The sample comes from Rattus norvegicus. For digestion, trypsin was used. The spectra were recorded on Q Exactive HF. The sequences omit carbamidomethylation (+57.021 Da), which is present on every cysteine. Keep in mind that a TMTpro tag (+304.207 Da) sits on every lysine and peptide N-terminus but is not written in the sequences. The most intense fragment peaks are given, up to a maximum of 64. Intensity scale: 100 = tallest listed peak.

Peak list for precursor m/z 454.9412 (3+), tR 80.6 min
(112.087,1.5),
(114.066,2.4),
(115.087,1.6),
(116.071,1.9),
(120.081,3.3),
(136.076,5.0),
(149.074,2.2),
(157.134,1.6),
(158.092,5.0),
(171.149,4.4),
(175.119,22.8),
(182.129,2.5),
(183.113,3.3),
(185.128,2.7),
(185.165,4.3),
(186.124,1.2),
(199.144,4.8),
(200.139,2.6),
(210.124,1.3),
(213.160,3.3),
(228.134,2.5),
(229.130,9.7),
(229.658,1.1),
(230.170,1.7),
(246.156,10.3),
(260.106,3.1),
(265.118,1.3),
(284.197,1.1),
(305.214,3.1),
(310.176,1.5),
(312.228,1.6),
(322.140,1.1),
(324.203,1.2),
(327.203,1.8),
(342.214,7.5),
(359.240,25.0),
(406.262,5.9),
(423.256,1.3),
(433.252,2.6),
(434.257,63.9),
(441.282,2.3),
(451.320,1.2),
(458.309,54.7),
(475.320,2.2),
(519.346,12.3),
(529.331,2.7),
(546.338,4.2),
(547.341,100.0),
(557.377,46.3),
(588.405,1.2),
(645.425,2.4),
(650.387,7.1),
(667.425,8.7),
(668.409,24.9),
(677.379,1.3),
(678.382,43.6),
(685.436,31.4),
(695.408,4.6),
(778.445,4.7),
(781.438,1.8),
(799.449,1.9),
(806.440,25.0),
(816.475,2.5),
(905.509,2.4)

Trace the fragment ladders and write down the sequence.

The precursor appears at m/z 454.9412 with charge 3+; its neutral mass is 1361.802 Da.

y ions, from the C-terminus, starting at water plus a proton (19.018):
y1 175.119: +156.101 = R
y2 246.156: +71.037 = A
y3 359.240: +113.084 = L/I
y4 458.309: +99.069 = V
y5 557.377: +99.068 = V
y6 685.436: +128.059 = Q
y7 816.475: +131.039 = M
From the last y ion to the intact peptide (MH+): 546.33 = perhaps E + L/I, after taking off the terminal +304.21 (order unknown)

Reading from the N-terminal end, the b series starts at a proton (1.007):
b1 434.257: +433.250 = E with the terminal +304.21
b2 547.341: +113.084 = L/I
b3 678.382: +131.041 = M
b4 806.440: +128.058 = Q
b5 905.509: +99.069 = V

Spectrum assigned to ELMQVVLAR (calc. 1361.803 Da). The masses do not tell L from I, so that choice is not read from the ladders.

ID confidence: very strong
Fragment ions: y1+ 175.119, y2+ 246.156, y3+ 359.240, y4+ 458.309, y4++ 229.658, y5+ 557.377, y6+ 685.436, y7+ 816.475, b1+ 434.257, b2+ 547.341, b3+ 678.382, b4+ 806.440, b5+ 905.509, y1-NH3+ 158.092, y2-NH3+ 229.130, y3-NH3+ 342.214, y4-NH3+ 441.282, y6-NH3+ 668.409, y7-NH3+ 799.449, b2-H2O+ 529.331, a1+ 406.262, a2+ 519.346, a3+ 650.387, a4+ 778.445, LA-CO internal 157.134, VV-CO internal 171.149, LA internal 185.128, VL-CO internal 185.165, VV internal 199.144, QV-CO internal 200.139, VL internal 213.160, QV internal 228.134, MQ internal 260.106, VLA internal 284.197, VVL internal 312.228, QVV internal 327.203, imm. R-NH3 112.087, intact tag 305.214